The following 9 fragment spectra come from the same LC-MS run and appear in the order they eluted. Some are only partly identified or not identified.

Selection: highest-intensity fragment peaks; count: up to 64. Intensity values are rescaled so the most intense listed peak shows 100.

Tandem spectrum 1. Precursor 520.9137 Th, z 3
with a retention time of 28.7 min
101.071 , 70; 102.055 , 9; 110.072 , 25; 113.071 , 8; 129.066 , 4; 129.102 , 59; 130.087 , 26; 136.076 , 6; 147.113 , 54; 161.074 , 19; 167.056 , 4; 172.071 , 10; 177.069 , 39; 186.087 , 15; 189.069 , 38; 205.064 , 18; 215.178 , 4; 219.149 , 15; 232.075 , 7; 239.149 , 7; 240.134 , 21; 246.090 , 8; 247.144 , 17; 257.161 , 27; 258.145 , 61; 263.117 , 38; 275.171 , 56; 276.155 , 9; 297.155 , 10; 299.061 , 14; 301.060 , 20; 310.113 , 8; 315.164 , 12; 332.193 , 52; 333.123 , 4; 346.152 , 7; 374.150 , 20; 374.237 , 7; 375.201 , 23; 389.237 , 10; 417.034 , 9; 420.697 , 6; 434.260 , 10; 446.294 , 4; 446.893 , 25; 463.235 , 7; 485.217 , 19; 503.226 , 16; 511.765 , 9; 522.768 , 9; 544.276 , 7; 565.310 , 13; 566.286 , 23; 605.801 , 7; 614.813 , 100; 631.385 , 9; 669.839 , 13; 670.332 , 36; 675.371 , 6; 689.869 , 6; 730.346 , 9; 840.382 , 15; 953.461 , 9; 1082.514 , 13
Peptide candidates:
- TCQPSGTRPEDIEK (prob. 90%)
Mods: none
Observed mass: 1559.719 Da
Peak identities:
m/z 101.071: imm Q
m/z 102.055: imm E
m/z 129.102: y1-H2O
m/z 130.087: y1-NH3
m/z 147.113: y1
m/z 177.069: a2
m/z 205.064: b2
m/z 258.145: y2-H2O
m/z 276.155: y2
m/z 333.123: b3
m/z 389.237: y3
m/z 522.768: y9++
m/z 566.286: y10++
m/z 605.801: y11-H2O++
m/z 614.813: y11++
m/z 669.839: y12-H2O++
m/z 670.332: y12-NH3++
m/z 730.346: y13++

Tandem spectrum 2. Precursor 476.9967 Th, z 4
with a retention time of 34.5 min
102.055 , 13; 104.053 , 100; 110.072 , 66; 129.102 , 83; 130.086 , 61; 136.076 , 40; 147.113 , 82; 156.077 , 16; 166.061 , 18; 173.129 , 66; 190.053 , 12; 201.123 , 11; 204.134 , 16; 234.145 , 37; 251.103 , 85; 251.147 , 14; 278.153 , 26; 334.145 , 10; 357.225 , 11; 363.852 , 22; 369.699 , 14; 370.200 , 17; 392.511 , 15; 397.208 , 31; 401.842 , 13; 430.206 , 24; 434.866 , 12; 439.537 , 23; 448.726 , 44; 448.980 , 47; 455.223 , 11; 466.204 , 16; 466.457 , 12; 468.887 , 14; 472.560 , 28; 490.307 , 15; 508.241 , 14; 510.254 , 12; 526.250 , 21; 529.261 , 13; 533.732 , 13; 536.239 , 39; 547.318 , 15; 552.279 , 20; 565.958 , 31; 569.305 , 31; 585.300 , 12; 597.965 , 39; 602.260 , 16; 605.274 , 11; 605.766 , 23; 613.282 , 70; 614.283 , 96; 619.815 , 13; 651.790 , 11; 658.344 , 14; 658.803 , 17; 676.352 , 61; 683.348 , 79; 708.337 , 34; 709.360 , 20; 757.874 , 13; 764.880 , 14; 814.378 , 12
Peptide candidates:
- IHEREDSPQSHVLVMK (prob. 65%)
- other (prob. 35%)
Observed mass: 1903.958 Da
Peak identities:
m/z 102.055: imm E
m/z 104.053: imm M
m/z 110.072: imm H
m/z 129.102: y1-H2O
m/z 130.086: y1-NH3
m/z 147.113: y1
m/z 251.147: b2
m/z 278.153: y2
m/z 439.537: b11+++
m/z 448.726: y15++++
m/z 448.980: y15++++ isotope
m/z 472.560: b12+++
m/z 490.307: y4
m/z 510.254: b13+++
m/z 552.279: y14+++
m/z 597.965: y15+++
m/z 658.803: b11++
m/z 708.337: b12++
m/z 764.880: b13++

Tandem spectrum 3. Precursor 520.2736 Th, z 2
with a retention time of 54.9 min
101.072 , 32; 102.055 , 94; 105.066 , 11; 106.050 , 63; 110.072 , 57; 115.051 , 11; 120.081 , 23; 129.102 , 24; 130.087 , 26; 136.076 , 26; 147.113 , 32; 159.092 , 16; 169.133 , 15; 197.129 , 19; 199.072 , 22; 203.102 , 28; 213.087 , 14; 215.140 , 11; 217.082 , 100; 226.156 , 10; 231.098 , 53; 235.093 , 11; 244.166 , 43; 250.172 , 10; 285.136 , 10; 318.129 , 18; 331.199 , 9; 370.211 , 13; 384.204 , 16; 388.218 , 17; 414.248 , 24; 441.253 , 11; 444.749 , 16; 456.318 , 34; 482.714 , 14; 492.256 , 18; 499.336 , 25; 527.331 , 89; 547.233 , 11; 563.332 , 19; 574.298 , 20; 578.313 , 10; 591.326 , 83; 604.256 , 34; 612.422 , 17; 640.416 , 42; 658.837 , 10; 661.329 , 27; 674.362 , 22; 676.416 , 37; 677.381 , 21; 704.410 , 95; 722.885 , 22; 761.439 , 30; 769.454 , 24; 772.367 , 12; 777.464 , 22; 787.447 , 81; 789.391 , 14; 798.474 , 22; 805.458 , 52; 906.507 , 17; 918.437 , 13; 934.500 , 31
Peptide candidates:
- SRFTVLTES (prob. 99%)
Mods: none
Observed mass: 1038.533 Da
Peak identities:
m/z 102.055: imm E
m/z 106.050: y1
m/z 120.081: imm F
m/z 217.082: y2-H2O
m/z 235.093: y2
m/z 318.129: y3-H2O
m/z 492.256: b4
m/z 563.332: a5
m/z 574.298: b5-NH3
m/z 591.326: b5
m/z 676.416: a6
m/z 704.410: b6
m/z 777.464: a7
m/z 787.447: b7-H2O
m/z 805.458: b7
m/z 906.507: a8
m/z 934.500: b8

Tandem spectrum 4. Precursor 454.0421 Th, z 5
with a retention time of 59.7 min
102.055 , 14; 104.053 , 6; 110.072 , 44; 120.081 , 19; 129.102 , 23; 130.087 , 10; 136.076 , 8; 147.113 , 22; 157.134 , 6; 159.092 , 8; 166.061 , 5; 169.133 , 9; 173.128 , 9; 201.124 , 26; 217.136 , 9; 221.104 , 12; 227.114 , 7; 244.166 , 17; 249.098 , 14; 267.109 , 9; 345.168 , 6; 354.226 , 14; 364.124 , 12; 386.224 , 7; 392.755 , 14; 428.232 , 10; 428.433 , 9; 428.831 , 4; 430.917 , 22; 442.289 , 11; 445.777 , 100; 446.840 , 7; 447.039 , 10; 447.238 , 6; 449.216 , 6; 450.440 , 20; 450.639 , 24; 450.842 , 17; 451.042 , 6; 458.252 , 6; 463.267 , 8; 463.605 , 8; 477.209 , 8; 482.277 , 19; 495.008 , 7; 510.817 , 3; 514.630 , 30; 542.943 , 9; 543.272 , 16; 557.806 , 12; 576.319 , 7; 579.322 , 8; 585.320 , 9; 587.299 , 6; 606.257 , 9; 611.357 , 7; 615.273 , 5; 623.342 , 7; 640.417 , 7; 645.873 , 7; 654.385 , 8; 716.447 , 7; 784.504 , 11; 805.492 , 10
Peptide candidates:
- EHDIETPHGMVHVTIRGLPK (prob. 90%)
Mods: none
Observed mass: 2265.174 Da
Peak identities:
m/z 102.055: a1
m/z 104.053: imm M
m/z 110.072: imm H
m/z 129.102: y1-H2O
m/z 130.087: y1-NH3
m/z 147.113: y1
m/z 244.166: y2
m/z 249.098: b2-H2O
m/z 267.109: b2
m/z 364.124: b3-H2O
m/z 392.755: y7++
m/z 428.232: y19^5
m/z 428.433: y19^5 isotope
m/z 442.289: y8++
m/z 450.440: prec-H2O^5
m/z 450.639: prec-NH3^5
m/z 450.842: prec-NH3^5 isotope
m/z 451.042: prec-NH3^5 2nd isotope
m/z 477.209: b4-H2O
m/z 482.277: y13+++
m/z 510.817: y9++
m/z 514.630: y14+++
m/z 606.257: b5-H2O
m/z 645.873: y12-NH3++
m/z 654.385: y12++
m/z 784.504: y7

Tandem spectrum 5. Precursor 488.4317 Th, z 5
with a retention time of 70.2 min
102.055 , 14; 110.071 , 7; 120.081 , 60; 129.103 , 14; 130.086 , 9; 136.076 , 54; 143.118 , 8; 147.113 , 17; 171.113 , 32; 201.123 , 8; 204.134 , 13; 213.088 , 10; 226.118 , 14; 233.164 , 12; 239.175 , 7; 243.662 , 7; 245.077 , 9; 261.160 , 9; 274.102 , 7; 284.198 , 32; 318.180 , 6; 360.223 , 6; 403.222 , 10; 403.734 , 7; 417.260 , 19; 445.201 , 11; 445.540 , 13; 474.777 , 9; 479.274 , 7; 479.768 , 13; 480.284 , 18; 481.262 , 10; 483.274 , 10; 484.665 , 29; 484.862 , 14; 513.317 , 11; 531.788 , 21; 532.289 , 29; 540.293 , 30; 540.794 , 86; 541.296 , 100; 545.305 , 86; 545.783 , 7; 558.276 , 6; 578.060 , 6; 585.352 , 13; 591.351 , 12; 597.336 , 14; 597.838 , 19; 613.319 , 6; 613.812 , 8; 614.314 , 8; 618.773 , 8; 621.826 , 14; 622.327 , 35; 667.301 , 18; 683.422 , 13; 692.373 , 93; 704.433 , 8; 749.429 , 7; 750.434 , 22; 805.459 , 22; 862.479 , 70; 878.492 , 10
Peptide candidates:
- LRFPAEDEFPDLSSHN[Ammonia-loss]NHMAK (prob. 15%)
- LRFPAEDEFPDLSSHNN[Ammonia-loss]HMAK (prob. 15%)
- other (prob. 70%)
Too few site-determining ions to place the modification firmly.
Observed mass: 2437.122 Da
Peak identities, taking the likeliest candidate:
m/z 102.055: imm E
m/z 110.071: imm H
m/z 120.081: imm F
m/z 129.103: y1-H2O
m/z 130.086: y1-NH3
m/z 147.113: y1
m/z 201.123: y2-NH3
m/z 417.260: b3
m/z 445.201: y12+++
m/z 445.540: y12+++ isotope
m/z 585.352: b5
m/z 618.773: y11++
m/z 667.301: y12++

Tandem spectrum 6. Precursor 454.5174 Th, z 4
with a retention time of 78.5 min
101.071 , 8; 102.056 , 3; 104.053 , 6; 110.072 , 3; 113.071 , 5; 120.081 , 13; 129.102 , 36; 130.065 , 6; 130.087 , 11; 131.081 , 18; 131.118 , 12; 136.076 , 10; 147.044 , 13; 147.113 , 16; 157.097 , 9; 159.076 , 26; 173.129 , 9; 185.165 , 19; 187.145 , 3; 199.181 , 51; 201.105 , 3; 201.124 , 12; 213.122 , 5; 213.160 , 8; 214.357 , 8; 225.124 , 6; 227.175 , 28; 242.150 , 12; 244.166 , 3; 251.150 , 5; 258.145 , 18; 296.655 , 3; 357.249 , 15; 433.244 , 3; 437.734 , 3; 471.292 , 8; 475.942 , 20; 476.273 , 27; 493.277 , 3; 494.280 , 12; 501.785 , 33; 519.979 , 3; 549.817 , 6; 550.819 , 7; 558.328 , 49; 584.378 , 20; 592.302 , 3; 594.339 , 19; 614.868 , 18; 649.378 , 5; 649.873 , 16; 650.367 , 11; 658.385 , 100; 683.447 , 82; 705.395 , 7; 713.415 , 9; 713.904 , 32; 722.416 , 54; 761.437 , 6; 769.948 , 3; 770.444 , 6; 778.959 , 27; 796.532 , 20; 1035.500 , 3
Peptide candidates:
- TGVLQSLLGRNLMRQK selected as M+1 (prob. 99%)
Mods: none
Observed mass: 1814.040 Da (M+1 peak)
Peak identities:
m/z 101.071: imm Q
m/z 104.053: imm M
m/z 129.102: y1-H2O
m/z 130.087: y1-NH3
m/z 131.081: a2
m/z 147.113: y1
m/z 157.097: internal GV
m/z 159.076: b2
m/z 173.129: internal SL-CO
m/z 185.165: internal VL-CO
m/z 199.181: internal LL-CO
m/z 201.124: internal SL
m/z 213.160: internal VL
m/z 227.175: internal LL
m/z 242.150: internal LQ
m/z 258.145: b3
m/z 493.277: y8-NH3++
m/z 501.785: y8++
m/z 549.817: y9-NH3++
m/z 558.328: y9++
m/z 614.868: y10++
m/z 649.378: y11-H2O++
m/z 649.873: y11-NH3++
m/z 658.385: y11++
m/z 713.415: y12-H2O++
m/z 713.904: y12-NH3++
m/z 722.416: y12++
m/z 761.437: b14-H2O++
m/z 769.948: y13-H2O++
m/z 770.444: b14++
m/z 778.959: y13++

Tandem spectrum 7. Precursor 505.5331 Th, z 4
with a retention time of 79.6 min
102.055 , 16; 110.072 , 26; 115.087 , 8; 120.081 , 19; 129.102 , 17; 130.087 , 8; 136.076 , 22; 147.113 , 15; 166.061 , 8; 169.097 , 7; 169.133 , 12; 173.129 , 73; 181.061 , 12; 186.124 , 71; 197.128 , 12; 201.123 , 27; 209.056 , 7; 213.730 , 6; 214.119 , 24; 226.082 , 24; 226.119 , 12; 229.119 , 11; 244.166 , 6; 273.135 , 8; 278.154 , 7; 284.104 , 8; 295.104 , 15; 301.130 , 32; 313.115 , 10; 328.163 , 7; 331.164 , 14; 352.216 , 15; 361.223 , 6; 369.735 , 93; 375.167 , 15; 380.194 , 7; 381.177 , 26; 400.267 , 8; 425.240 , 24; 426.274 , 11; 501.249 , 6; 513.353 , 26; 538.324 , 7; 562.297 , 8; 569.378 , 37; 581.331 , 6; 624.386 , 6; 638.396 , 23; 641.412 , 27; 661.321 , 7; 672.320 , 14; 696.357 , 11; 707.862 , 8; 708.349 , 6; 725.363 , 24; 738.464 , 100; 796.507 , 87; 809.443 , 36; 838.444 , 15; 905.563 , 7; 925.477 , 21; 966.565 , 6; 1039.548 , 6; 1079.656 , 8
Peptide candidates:
- ENSLYHPVLDIPQIRPK (prob. 99%)
Mods: none
Observed mass: 2018.103 Da
Peak identities:
m/z 102.055: a1
m/z 110.072: imm H
m/z 129.102: y1-H2O
m/z 130.087: y1-NH3
m/z 136.076: imm Y
m/z 147.113: y1
m/z 226.082: b2-H2O
m/z 244.166: y2
m/z 313.115: b3-H2O
m/z 361.223: y6-NH3++
m/z 369.735: y6++
m/z 400.267: y3
m/z 425.240: internal PVLD
m/z 426.274: y7++
m/z 501.249: internal SLYH
m/z 513.353: y4
m/z 538.324: internal PVLDI
m/z 624.386: y5-NH3
m/z 638.396: y11++
m/z 641.412: y5
m/z 738.464: y6
m/z 966.565: y8
m/z 1079.656: y9

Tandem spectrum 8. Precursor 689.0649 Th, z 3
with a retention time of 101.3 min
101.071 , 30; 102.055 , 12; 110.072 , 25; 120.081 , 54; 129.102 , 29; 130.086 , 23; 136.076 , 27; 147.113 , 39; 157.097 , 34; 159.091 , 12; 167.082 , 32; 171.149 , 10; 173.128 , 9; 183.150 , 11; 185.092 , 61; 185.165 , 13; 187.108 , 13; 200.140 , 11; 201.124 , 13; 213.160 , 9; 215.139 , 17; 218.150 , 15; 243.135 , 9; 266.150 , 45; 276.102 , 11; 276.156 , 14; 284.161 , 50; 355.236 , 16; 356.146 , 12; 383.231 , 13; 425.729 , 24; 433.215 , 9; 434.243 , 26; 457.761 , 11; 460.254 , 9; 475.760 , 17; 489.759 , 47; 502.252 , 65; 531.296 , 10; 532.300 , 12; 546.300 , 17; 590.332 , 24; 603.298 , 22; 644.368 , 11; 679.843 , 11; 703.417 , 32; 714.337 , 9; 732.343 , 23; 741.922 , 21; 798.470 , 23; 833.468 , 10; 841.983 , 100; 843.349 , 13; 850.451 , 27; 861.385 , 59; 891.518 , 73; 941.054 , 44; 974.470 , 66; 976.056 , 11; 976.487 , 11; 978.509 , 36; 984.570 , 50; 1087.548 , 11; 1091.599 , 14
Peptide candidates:
- PSVVSLQNLIVRDIANQAK (prob. 99%)
Mods: none
Observed mass: 2064.173 Da
Peak identities:
m/z 101.071: imm Q
m/z 129.102: y1-H2O
m/z 130.086: y1-NH3
m/z 147.113: y1
m/z 157.097: a2
m/z 167.082: b2-H2O
m/z 185.092: b2
m/z 185.165: internal IV-CO
m/z 187.108: internal SV
m/z 200.140: y2-H2O
m/z 201.124: y2-NH3
m/z 213.160: internal IV
m/z 218.150: y2
m/z 266.150: y5++
m/z 284.161: b3
m/z 355.236: a4
m/z 383.231: b4
m/z 460.254: y4
m/z 531.296: y5
m/z 644.368: y6
m/z 741.922: y13++
m/z 798.470: y14++
m/z 833.468: y15-NH3++
m/z 841.983: y15++
m/z 891.518: y16++
m/z 941.054: y17++
m/z 976.056: y18-NH3++
m/z 984.570: y18++

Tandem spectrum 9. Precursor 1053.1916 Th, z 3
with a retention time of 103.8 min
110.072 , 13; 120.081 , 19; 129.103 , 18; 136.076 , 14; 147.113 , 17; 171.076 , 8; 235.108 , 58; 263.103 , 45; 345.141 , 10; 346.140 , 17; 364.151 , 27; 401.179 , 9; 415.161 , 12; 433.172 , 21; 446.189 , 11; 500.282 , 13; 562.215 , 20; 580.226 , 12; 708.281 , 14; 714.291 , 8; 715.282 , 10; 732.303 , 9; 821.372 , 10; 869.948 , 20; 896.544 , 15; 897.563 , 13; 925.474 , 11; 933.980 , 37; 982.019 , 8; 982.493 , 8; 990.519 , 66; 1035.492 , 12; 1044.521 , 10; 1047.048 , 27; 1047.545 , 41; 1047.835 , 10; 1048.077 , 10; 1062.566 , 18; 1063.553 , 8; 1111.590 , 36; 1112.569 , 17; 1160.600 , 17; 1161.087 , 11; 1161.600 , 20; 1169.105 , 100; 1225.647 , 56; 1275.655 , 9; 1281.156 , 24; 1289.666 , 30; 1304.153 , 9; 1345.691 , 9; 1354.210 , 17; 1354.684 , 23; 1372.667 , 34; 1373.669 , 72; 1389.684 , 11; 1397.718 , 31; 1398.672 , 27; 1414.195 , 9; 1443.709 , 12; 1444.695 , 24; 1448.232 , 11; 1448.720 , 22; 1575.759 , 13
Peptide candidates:
- DFTSEQIDEILQN[Ammonia-loss]HTEIVFARTSPQQK (prob. 65%)
- other (prob. 35%)
Observed mass: 3156.553 Da
Peak identities:
m/z 110.072: imm H
m/z 120.081: imm F
m/z 129.103: y1-H2O
m/z 147.113: y1
m/z 235.108: a2
m/z 263.103: b2
m/z 345.141: internal SEQ
m/z 346.140: b3-H2O
m/z 364.151: b3
m/z 433.172: b4-H2O
m/z 446.189: internal TSEQ
m/z 500.282: y4
m/z 562.215: b5-H2O
m/z 580.226: b5
m/z 708.281: b6
m/z 821.372: b7
m/z 869.948: y15++
m/z 925.474: y16-NH3++
m/z 933.980: y16++
m/z 982.019: y17-NH3++
m/z 990.519: y17++
m/z 1047.048: y18++
m/z 1047.545: y18++ isotope
m/z 1062.566: y9
m/z 1111.590: y19++
m/z 1160.600: y20-NH3++
m/z 1169.105: y20++
m/z 1225.647: y21++
m/z 1281.156: y22-NH3++
m/z 1289.666: y22++
m/z 1345.691: y23-NH3++
m/z 1354.210: y23++
m/z 1397.718: y24++
m/z 1448.232: y25++

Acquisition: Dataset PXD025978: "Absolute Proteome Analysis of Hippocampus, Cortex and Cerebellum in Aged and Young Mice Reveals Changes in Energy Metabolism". In terms of species, the sample is from Mus musculus. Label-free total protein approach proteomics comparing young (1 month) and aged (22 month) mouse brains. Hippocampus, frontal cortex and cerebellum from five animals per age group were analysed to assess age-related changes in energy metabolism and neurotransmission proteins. Sample conditions: strain: C57BL/10J; extract: SDS lysate, MED FASP LysC and trypsin digest. Proteins were digested with trypsin. The measurements used Q Exactive HF as the mass spectrometer and HCD for fragmentation.